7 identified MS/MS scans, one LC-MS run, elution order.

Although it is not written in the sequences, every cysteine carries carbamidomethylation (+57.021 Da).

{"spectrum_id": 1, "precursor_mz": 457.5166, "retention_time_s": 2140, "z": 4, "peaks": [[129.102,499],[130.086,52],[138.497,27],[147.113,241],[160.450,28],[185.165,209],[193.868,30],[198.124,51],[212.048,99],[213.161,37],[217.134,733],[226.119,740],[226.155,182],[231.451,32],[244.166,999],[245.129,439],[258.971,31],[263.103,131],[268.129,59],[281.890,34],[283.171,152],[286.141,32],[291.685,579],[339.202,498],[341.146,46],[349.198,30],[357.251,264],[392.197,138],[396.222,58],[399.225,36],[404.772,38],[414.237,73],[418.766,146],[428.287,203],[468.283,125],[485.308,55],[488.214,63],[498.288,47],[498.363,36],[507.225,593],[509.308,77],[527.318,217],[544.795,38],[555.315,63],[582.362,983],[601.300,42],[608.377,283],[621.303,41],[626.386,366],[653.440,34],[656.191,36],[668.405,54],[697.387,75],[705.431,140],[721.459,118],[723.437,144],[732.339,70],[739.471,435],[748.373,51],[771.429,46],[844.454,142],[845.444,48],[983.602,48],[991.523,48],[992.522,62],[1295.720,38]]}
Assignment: VLKSPTIPFFDPQIPK
Posterior probability: 99%
Calculated mass: 1826.0342 Da
Error: +1.7 ppm
Explained intensity: 87%
Species: Homo sapiens
Peak annotations: 147.11 -> y1; 244.17 -> y2; 357.25 -> y3; 485.31 -> y4; 582.36 -> y5; 291.69 -> y5++; 697.39 -> y6; 349.20 -> y6++; 844.45 -> y7; 991.52 -> y8; 544.80 -> y9++; 213.16 -> b2; 428.29 -> b4; 626.39 -> b6; 739.47 -> b7; 418.77 -> b8++; 983.60 -> b9; 129.10 -> y1-H2O; 130.09 -> y1-NH3; 226.16 -> y2-H2O; 468.28 -> y4-NH3; 283.17 -> y5-NH3++; 608.38 -> b6-H2O; 721.46 -> b7-H2O; 185.17 -> a2; 198.12 -> internal-PQ-CO; 217.13 -> internal-PF-CO; 226.12 -> internal-PQ; 245.13 -> internal-PF; 263.10 -> internal-FD; 268.13 -> internal-SPT-H2O; 286.14 -> internal-SPT; 339.20 -> internal-PQI; 341.15 -> internal-DPQ; 392.20 -> internal-PFF; 399.23 -> internal-SPTI; 414.24 -> internal-KSPT; 488.21 -> internal-FDPQ; 507.23 -> internal-PFFD; 732.34 -> internal-PFFDPQ

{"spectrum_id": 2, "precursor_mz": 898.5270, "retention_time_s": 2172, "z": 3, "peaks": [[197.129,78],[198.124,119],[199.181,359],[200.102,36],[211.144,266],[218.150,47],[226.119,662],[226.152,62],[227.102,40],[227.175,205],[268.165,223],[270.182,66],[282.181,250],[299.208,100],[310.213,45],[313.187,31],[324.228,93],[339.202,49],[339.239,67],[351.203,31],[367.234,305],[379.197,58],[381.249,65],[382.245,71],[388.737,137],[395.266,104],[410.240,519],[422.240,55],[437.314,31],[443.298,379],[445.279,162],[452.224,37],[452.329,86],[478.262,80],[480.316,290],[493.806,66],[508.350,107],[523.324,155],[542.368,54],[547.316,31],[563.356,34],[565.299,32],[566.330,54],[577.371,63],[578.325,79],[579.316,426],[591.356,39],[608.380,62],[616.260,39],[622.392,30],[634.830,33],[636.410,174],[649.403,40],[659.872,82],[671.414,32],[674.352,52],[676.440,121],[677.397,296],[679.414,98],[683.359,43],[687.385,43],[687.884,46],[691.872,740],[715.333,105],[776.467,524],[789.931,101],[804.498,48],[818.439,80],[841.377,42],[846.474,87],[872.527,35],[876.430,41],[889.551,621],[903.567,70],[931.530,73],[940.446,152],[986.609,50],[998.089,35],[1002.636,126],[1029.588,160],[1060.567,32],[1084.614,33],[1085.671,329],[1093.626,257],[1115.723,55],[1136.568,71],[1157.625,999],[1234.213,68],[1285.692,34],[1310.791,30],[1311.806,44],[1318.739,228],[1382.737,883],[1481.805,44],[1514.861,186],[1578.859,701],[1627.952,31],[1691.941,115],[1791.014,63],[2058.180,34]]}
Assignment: ILPLAQPAVVLPVPQPEIM(+15.99)EVPKAK
Posterior probability: 99%
Calculated mass: 2692.5601 Da
Error: -0.4 ppm
Explained intensity: 72%
Species: Homo sapiens
Peak annotations: 218.15 -> y2; 443.30 -> y4; 542.37 -> y5; 671.41 -> y6; 818.44 -> y7; 931.53 -> y8; 1060.57 -> y9; 1157.63 -> y10; 579.32 -> y10++; 1285.69 -> y11; 1382.74 -> y12; 691.87 -> y12++; 1481.81 -> y13; 1578.86 -> y14; 789.93 -> y14++; 1691.94 -> y15; 846.47 -> y15++; 1791.01 -> y16; 2058.18 -> y19; 1029.59 -> y19++; 1093.63 -> y20++; 1234.21 -> y23++; 227.18 -> b2; 324.23 -> b3; 437.31 -> b4; 508.35 -> b5; 636.41 -> b6; 804.50 -> b8; 903.57 -> b9; 1002.64 -> b10; 1115.72 -> b11; 547.32 -> y10-CH4SO++; 634.83 -> y11-NH3++; 1318.74 -> y12-CH4SO; 659.87 -> y12-CH4SO++; 683.36 -> y12-NH3++; 1514.86 -> y14-CH4SO; 1627.95 -> y15-CH4SO; 1084.61 -> y20-H2O++; 199.18 -> a2; 197.13 -> internal-PV; 198.12 -> internal-QP-CO; 200.10 -> internal-AQ; 211.14 -> internal-LP; 226.12 -> internal-QP; 227.10 -> internal-PE; 268.17 -> internal-PAV; 270.18 -> internal-AVV; 282.18 -> internal-PLA; 310.21 -> internal-VLP; 313.19 -> internal-LAQ; 367.23 -> internal-PAVV; 395.27 -> internal-LPLA; 410.24 -> internal-PLAQ; 422.24 -> internal-PVPQ; 480.32 -> internal-PAVVL; 565.30 -> internal-PQPEI; 577.37 -> internal-PAVVLP; 715.33 -> internal-PEIM(+15.99)EV

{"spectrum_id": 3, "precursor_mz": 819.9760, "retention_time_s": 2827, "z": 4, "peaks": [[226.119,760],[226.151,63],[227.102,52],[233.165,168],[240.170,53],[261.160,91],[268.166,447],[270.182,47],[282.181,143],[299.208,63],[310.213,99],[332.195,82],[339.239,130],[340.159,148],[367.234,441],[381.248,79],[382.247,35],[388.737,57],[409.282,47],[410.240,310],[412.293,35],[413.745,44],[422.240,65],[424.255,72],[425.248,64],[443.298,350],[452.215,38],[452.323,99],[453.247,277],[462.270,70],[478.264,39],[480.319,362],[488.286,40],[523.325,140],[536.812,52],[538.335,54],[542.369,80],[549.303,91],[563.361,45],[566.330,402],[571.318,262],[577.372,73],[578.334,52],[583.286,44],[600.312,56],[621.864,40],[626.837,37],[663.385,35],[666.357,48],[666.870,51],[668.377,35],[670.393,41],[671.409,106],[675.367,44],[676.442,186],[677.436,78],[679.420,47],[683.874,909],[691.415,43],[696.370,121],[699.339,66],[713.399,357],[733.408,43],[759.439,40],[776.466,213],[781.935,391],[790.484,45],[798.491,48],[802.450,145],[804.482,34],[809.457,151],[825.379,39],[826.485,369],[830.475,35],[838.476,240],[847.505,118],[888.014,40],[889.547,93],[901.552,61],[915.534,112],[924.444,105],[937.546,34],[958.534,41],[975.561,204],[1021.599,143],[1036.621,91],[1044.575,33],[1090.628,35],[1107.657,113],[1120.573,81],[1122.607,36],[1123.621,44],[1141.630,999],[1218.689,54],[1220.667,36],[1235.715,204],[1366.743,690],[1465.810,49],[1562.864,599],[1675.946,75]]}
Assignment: FLPQNILPLAQPAVVLPVPQPEIMEVPKAK
Posterior probability: 99%
Calculated mass: 3275.8720 Da
Error: +0.9 ppm
Explained intensity: 77%
Species: Homo sapiens
Peak annotations: 443.30 -> y4; 542.37 -> y5; 671.41 -> y6; 802.45 -> y7; 915.53 -> y8; 1044.58 -> y9; 1141.63 -> y10; 571.32 -> y10++; 1366.74 -> y12; 683.87 -> y12++; 1465.81 -> y13; 733.41 -> y13++; 1562.86 -> y14; 781.94 -> y14++; 1675.95 -> y15; 838.48 -> y15++; 888.01 -> y16++; 937.55 -> y17++; 1021.60 -> y19++; 261.16 -> b2; 600.31 -> b5; 713.40 -> b6; 826.49 -> b7; 1036.62 -> b9; 1107.66 -> b10; 1235.72 -> b11; 1123.62 -> y10-H2O; 626.84 -> y11-NH3++; 675.37 -> y12-NH3++; 583.29 -> b5-NH3; 696.37 -> b6-NH3; 809.46 -> b7-NH3; 1090.63 -> b10-NH3; 1218.69 -> b11-NH3; 233.17 -> a2; 798.49 -> a7; 226.12 -> internal-PQ; 227.10 -> internal-PE; 268.17 -> internal-PAV; 270.18 -> internal-AVV; 282.18 -> internal-PLA; 310.21 -> internal-VLP; 367.23 -> internal-PAVV; 409.28 -> internal-VVLP; 410.24 -> internal-PLAQ; 422.24 -> internal-PVPQ; 452.22 -> internal-PQPE; 453.25 -> internal-LPQN; 480.32 -> internal-PAVVL; 566.33 -> internal-PQNIL; 577.37 -> internal-PAVVLP; 578.33 -> internal-PLAQPA; 663.39 -> internal-PQNILP; 699.34 -> internal-PEIMEV

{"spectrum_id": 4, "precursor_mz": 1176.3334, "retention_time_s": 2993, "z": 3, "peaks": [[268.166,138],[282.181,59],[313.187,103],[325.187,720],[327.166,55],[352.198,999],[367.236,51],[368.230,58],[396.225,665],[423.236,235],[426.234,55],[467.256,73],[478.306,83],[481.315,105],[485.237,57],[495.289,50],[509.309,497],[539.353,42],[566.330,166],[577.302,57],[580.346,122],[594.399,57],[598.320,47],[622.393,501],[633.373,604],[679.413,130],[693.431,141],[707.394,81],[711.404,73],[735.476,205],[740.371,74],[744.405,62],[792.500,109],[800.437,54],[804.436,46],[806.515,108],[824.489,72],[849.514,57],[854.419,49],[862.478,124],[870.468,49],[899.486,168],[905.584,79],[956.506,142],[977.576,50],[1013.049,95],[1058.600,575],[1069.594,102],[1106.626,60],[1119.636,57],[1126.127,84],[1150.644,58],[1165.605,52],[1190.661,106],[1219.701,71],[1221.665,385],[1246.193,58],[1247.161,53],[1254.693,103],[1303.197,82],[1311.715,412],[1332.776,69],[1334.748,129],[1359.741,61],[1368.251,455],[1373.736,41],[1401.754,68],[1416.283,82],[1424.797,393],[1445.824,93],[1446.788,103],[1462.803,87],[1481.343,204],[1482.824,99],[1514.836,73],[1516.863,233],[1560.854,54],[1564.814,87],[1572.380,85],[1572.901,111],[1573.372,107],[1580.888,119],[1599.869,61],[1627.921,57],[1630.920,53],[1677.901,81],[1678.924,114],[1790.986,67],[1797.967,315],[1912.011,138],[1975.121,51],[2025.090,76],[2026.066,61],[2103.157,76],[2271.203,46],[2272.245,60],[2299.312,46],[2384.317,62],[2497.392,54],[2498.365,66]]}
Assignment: AVPVQALLLNQELLLNPTHQIYPVTQPLAPVH
Posterior probability: 99%
Calculated mass: 3525.9712 Da
Error: +2.0 ppm
Explained intensity: 75%
Species: Homo sapiens
Peak annotations: 352.20 -> y3; 423.24 -> y4; 633.37 -> y6; 862.48 -> y8; 1058.60 -> y10; 1221.67 -> y11; 1334.75 -> y12; 1462.80 -> y13; 1599.87 -> y14; 800.44 -> y14++; 1797.97 -> y16; 899.49 -> y16++; 1912.01 -> y17; 956.51 -> y17++; 2025.09 -> y18; 1013.05 -> y18++; 1069.59 -> y19++; 1126.13 -> y20++; 1190.66 -> y21++; 1254.69 -> y22++; 1311.72 -> y23++; 1368.25 -> y24++; 1424.80 -> y25++; 1481.34 -> y26++; 1516.86 -> y27++; 1580.89 -> y28++; 1678.92 -> y30++; 1119.64 -> y30+++; 268.17 -> b3; 367.24 -> b4; 495.29 -> b5; 566.33 -> b6; 679.41 -> b7; 792.50 -> b8; 905.58 -> b9; 744.41 -> y7-NH3; 1303.20 -> y23-NH3++; 1359.74 -> y24-NH3++; 1416.28 -> y25-NH3++; 1572.38 -> y28-NH3++; 1627.92 -> b30-H2O++; 282.18 -> internal-PLA; 313.19 -> internal-QAL; 325.19 -> internal-PVQ; 327.17 -> internal-TQP; 396.23 -> internal-PVQA; 426.23 -> internal-LNPT; 478.31 -> internal-PLAPV; 485.24 -> internal-LNQE; 509.31 -> internal-PVQAL; 622.39 -> internal-PVQALL; 740.37 -> internal-PTHQIY

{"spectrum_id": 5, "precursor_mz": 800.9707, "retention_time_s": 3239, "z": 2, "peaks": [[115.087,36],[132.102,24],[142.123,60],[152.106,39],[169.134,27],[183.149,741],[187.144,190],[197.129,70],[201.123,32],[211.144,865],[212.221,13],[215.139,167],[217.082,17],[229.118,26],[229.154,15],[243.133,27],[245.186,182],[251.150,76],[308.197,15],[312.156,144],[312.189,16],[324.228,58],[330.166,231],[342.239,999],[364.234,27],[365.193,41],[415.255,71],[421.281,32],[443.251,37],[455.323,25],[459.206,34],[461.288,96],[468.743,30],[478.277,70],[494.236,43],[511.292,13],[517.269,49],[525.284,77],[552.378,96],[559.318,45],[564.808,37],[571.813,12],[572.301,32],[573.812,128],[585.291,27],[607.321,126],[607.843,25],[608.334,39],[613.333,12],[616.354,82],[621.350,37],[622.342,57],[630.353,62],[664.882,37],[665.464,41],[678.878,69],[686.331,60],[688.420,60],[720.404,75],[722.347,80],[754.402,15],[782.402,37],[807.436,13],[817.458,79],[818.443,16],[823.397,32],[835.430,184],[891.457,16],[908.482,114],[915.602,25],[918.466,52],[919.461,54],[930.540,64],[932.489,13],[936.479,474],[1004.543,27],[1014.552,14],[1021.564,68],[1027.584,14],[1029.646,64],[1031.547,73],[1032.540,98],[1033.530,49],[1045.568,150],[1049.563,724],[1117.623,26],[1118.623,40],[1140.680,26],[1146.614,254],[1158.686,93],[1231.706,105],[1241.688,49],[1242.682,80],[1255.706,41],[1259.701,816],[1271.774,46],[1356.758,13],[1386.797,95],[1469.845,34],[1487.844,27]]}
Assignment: LTDLENLHLPLPLL
Posterior probability: 98%
Calculated mass: 1599.9236 Da
Error: +2.0 ppm
Explained intensity: 83%
Species: Homo sapiens
Peak annotations: 132.10 -> y1; 245.19 -> y2; 342.24 -> y3; 455.32 -> y4; 552.38 -> y5; 665.46 -> y6; 915.60 -> y8; 1029.65 -> y9; 1158.69 -> y10; 1271.77 -> y11; 1386.80 -> y12; 1487.84 -> y13; 215.14 -> b2; 330.17 -> b3; 443.25 -> b4; 686.33 -> b6; 936.48 -> b8; 468.74 -> b8++; 1049.56 -> b9; 525.28 -> b9++; 1146.61 -> b10; 573.81 -> b10++; 1259.70 -> b11; 630.35 -> b11++; 1356.76 -> b12; 678.88 -> b12++; 1469.85 -> b13; 324.23 -> y3-H2O; 1140.68 -> y10-H2O; 197.13 -> b2-H2O; 312.16 -> b3-H2O; 918.47 -> b8-H2O; 919.46 -> b8-NH3; 1031.55 -> b9-H2O; 1032.54 -> b9-NH3; 564.81 -> b10-H2O++; 1241.69 -> b11-H2O; 1242.68 -> b11-NH3; 621.35 -> b11-H2O++; 187.14 -> a2; 415.26 -> a4; 908.48 -> a8; 1021.56 -> a9; 1118.62 -> a10; 1231.71 -> a11; 183.15 -> internal-LP-CO; 201.12 -> internal-DL-CO; 211.14 -> internal-LP; 217.08 -> internal-TD; 229.12 -> internal-DL; 243.13 -> internal-LE; 251.15 -> internal-LH; 308.20 -> internal-PLP; 364.23 -> internal-LHL; 365.19 -> internal-NLH; 421.28 -> internal-LPLP; 459.21 -> internal-TDLE; 461.29 -> internal-LHLP; 478.28 -> internal-NLHL; 494.24 -> internal-ENLH

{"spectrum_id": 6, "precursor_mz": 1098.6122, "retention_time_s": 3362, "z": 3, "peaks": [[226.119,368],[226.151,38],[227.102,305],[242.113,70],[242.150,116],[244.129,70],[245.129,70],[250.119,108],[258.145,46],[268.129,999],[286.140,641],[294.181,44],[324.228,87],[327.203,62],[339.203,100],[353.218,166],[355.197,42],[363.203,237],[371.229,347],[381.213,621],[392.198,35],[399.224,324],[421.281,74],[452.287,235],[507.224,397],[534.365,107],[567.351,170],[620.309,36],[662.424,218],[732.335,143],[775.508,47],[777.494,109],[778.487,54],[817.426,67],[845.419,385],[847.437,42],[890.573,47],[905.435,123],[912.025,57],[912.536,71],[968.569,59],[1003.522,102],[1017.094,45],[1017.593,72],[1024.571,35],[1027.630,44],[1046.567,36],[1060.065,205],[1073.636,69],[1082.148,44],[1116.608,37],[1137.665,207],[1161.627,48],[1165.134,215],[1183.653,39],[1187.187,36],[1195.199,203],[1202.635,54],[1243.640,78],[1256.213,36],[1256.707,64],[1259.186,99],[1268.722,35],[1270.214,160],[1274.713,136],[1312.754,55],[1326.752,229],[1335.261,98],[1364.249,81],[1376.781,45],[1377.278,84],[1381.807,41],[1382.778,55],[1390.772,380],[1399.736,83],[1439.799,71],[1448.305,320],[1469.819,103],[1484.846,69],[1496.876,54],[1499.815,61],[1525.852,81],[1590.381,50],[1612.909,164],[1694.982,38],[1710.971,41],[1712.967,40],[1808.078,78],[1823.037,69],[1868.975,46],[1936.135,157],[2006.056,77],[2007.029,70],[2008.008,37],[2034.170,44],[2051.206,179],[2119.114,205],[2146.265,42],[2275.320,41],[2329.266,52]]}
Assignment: SPTIPFFDPQIPKLTDLENLHLPLPLLQP
Posterior probability: 90%
Calculated mass: 3292.8111 Da
Error: +1.1 ppm
Explained intensity: 64%
Species: Homo sapiens
Peak annotations: 244.13 -> y2; 567.35 -> y5; 777.49 -> y7; 890.57 -> y8; 1027.63 -> y9; 1496.88 -> y13; 1712.97 -> y15; 2051.21 -> y18; 1195.20 -> y21++; 1448.31 -> y25++; 286.14 -> b3; 399.22 -> b4; 905.44 -> b8; 1243.64 -> b11; 1202.64 -> b21++; 1259.19 -> b22++; 1364.25 -> b24++; 1525.85 -> b27++; 226.12 -> y2-H2O; 227.10 -> y2-NH3; 339.20 -> y3-H2O; 452.29 -> y4-H2O; 1936.14 -> y17-H2O; 968.57 -> y17-H2O++; 2034.17 -> y18-NH3; 1017.09 -> y18-H2O++; 1017.59 -> y18-NH3++; 2146.27 -> y19-H2O; 1073.64 -> y19-H2O++; 2275.32 -> y20-NH3; 1137.67 -> y20-H2O++; 1390.77 -> y24-H2O++; 1439.80 -> y25-NH3++; 268.13 -> b3-H2O; 381.21 -> b4-H2O; 258.15 -> a3; 371.23 -> a4; 242.15 -> internal-QI; 245.13 -> internal-PF; 324.23 -> internal-LPL; 392.20 -> internal-PFF; 421.28 -> internal-LPLP; 507.22 -> internal-PFFD; 534.37 -> internal-PLPLL; 662.42 -> internal-PLPLLQ; 732.34 -> internal-PFFDPQ

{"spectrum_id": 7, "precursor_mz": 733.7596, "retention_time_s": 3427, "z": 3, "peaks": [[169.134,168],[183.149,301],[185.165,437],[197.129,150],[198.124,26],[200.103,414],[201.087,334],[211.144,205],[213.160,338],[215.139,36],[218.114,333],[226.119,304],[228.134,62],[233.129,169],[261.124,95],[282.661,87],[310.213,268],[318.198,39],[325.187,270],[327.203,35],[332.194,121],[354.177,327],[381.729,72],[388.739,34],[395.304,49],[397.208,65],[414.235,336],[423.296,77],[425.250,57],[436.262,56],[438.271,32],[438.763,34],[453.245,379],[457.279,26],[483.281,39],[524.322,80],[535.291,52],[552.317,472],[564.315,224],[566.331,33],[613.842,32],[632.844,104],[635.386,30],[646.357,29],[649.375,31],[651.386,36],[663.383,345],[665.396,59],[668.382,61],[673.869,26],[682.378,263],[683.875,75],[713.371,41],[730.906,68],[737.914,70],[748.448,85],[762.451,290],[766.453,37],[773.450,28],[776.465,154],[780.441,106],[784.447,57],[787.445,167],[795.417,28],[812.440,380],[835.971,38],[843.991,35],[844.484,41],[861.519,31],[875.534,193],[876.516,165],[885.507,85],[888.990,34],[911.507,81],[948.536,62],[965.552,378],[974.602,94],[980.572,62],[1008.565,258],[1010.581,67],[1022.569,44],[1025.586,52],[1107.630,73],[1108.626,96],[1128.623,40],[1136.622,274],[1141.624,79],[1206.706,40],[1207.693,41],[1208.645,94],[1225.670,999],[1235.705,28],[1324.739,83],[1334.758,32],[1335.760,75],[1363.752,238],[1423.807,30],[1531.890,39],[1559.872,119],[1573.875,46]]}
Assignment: VLPIPQQVVPYPQRAVPVQA
Posterior probability: 99%
Calculated mass: 2198.2576 Da
Error: -0.3 ppm
Explained intensity: 52%
Species: Homo sapiens
Peak annotations: 218.11 -> y2; 414.24 -> y4; 965.55 -> y9; 483.28 -> y9++; 1128.62 -> y10; 1225.67 -> y11; 1324.74 -> y12; 1423.81 -> y13; 888.99 -> y16++; 213.16 -> b2; 310.21 -> b3; 423.30 -> b4; 776.47 -> b7; 875.53 -> b8; 974.60 -> b9; 843.99 -> b15++; 200.10 -> y2-H2O; 201.09 -> y2-NH3; 397.21 -> y4-NH3; 948.54 -> y9-NH3; 1208.65 -> y11-NH3; 185.17 -> a2; 395.30 -> a4; 325.19 -> internal-PVQ; 327.20 -> internal-QVV; 354.18 -> internal-PQQ; 453.25 -> internal-PQQV; 552.32 -> internal-PQQVV; 564.32 -> internal-PIPQQ; 649.38 -> internal-PQRAVP; 663.38 -> internal-PIPQQV; 713.37 -> internal-PYPQRA

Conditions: Sample species: Homo sapiens. Experimental condition: material: breast milk. The peptide ions were fragmented by HCD.